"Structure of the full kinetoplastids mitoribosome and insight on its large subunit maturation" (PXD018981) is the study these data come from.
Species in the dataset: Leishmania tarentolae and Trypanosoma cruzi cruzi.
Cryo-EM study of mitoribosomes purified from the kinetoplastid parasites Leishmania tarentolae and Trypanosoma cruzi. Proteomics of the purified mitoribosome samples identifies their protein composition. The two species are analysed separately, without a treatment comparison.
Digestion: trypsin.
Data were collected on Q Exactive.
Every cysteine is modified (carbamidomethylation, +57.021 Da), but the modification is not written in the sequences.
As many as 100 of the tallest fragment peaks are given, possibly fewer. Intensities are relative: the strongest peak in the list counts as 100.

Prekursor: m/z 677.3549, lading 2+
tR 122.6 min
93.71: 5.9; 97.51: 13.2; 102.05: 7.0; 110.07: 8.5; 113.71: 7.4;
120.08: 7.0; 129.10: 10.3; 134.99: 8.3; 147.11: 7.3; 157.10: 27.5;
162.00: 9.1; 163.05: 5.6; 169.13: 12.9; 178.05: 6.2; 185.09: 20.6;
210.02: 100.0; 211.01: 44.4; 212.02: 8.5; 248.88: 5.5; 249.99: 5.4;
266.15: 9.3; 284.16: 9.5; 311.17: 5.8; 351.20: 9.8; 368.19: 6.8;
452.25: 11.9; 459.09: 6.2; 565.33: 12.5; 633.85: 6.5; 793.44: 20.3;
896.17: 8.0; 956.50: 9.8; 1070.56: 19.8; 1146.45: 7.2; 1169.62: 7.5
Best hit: SPVNYN[+0.9840]LLTGFK (prob. 95%)
PTMs: deamidation on N6
Molecular formula: C63H96N14O19
Calculated monoisotopic mass: 1352.6976 Da
Explained intensity: 41%
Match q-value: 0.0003
Precursor neutral mass: 1352.695 Da
Order not fixed by the main ion series: N6-L7, G10-F11
What each peak is: Imm-F (120.08), y1-18 (129.10), y1 (147.11), a2 (157.10), b2 (185.09), b3-18 (266.15), b3 (284.16), int. PVN (311.17), y3 (351.20), y4 (452.25), y5 (565.33), y11^2+ (633.85), y7 (793.44), y8 (956.50), y9 (1070.56), y10 (1169.62)